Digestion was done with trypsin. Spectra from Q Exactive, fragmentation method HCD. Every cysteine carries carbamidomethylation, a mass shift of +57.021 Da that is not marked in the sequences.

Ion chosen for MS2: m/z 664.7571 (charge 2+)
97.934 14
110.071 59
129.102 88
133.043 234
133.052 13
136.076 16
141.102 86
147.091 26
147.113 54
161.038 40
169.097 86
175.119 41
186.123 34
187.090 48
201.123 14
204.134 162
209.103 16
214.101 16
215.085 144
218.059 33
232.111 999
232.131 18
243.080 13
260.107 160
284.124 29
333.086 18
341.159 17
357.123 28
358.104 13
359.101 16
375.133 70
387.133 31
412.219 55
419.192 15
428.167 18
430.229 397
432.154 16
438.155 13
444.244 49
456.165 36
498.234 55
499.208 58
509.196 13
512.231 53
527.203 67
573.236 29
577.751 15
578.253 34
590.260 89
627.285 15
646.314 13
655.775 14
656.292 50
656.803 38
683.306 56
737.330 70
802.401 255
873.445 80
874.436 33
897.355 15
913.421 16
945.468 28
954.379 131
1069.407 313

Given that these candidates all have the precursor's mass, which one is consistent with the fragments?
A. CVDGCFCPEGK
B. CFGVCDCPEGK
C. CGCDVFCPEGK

A, i.e. CVDGCFCPEGK. Match counts for b and y ions: 11 for A, 4 for B and 6 for C.

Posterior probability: 99%
Explained peaks:
y1-H2O 129.102
a1 133.043
y1 147.113
y2-H2O 186.123
y2 204.134
internal GC 218.059
a2 232.111
b2 260.107
internal PEG 284.124
internal DGC 333.086
b3-H2O 357.123
b3 375.133
internal CPE 387.133
y4-H2O 412.219
y4 430.229
b4 432.154
y5-NH3 573.236
y5 590.260
y6 737.330
y7 897.355
y8 954.379
y9 1069.407